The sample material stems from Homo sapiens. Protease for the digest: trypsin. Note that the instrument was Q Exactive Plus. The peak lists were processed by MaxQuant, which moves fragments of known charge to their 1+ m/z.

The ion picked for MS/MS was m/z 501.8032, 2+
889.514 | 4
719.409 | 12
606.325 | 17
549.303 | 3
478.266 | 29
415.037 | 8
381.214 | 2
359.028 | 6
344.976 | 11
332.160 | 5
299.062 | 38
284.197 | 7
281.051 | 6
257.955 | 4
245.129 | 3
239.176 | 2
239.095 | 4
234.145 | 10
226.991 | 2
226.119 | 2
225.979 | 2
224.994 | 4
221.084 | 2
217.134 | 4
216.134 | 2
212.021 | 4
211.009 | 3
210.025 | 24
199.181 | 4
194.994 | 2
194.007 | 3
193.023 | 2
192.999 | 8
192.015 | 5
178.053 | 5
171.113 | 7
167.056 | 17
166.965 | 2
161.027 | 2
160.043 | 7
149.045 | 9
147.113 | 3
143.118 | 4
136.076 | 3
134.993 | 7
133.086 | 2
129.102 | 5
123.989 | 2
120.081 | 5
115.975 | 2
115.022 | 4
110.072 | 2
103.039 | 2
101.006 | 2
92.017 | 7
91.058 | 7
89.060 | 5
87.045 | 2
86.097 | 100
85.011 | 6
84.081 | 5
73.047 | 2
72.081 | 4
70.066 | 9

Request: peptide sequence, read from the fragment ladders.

Neutral precursor mass: 1001.592 Da, from m/z 501.8032 at charge 2+.

From the C-terminus, the y series, with water plus one proton (19.018) as its origin:
y1 147.113: +128.095 = K
y2 234.145: +87.032 = S
y3 381.214: +147.069 = F
y4 478.266: +97.052 = P
y5 549.303: +71.037 = A
y6 606.325: +57.022 = G
y7 719.409: +113.084 = L/I
y9 889.514: +170.105 = a gap that could be A + V, or G + L/I
Gap from the last y ion to MH+: 113.09 = L/I

In the b series, reading runs from the N-terminus and begins at a proton (1.007):
b2 171.113: +170.106 = a gap that could be A + V, or G + L/I
b3 284.197: +113.084 = L/I

Joining the ladders at b 171.113 and y 889.514: 57.02 = G

The sequence assigned to this spectrum is IGIIGAPFSK, and its computed mass is 1001.591 Da. These steps cannot tell L from I.

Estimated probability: 99%
Peak identities:
70.066 → immonium P
84.081 → immonium K-NH3
86.097 → immonium L/I
120.081 → immonium F
129.102 → y1-H2O
143.118 → a2
147.113 → y1
171.113 → b2
216.134 → y2-H2O
217.134 → int(PF-CO)
226.119 → int(GAP)
234.145 → y2
245.129 → int(PF)
284.197 → b3
332.160 → int(PFS)
381.214 → y3
478.266 → y4
549.303 → y5
606.325 → y6
719.409 → y7
889.514 → y9